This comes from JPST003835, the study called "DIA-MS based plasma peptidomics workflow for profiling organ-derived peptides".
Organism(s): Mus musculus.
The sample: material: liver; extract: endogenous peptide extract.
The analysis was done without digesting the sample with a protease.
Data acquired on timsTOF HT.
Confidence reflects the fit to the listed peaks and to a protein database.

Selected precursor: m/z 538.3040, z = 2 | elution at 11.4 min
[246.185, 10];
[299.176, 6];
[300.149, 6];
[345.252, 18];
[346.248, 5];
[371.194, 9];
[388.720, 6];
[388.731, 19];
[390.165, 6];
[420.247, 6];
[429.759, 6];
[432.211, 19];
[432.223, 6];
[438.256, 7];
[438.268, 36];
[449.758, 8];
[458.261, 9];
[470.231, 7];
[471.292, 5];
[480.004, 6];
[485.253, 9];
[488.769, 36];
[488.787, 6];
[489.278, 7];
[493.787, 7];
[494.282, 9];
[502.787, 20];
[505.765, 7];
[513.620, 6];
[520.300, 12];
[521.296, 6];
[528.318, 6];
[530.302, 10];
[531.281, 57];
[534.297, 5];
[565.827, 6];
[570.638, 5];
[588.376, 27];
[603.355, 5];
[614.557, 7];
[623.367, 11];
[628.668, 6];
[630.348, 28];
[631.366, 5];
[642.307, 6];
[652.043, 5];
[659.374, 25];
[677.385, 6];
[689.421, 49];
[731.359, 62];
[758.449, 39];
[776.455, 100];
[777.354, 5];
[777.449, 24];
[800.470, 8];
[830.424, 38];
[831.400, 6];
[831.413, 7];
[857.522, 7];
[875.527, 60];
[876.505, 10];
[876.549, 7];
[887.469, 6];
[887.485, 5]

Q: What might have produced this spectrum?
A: AEVSTKDVKV
Match probability: 0.99
Lower-ranked matches: nothing close

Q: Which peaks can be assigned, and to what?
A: y2 246.185, y3 345.252, y5 588.376, y6 689.421, y7 776.455, y7²⁺ 388.731, y8 875.527, y8²⁺ 438.268, y9²⁺ 502.787, b7 731.359, b8 830.424, y7-H2O 758.449, y8-H2O 857.522, y8-NH3²⁺ 429.759, y9-H2O²⁺ 493.787, y9-NH3²⁺ 494.282, b5-H2O 470.231, int. STKD 432.211, int. KDVK 471.292

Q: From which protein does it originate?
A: Carbamoyl-phosphate synthase [ammonia], mitochondrial (Cps1, Q8C196), residues 202 to 211.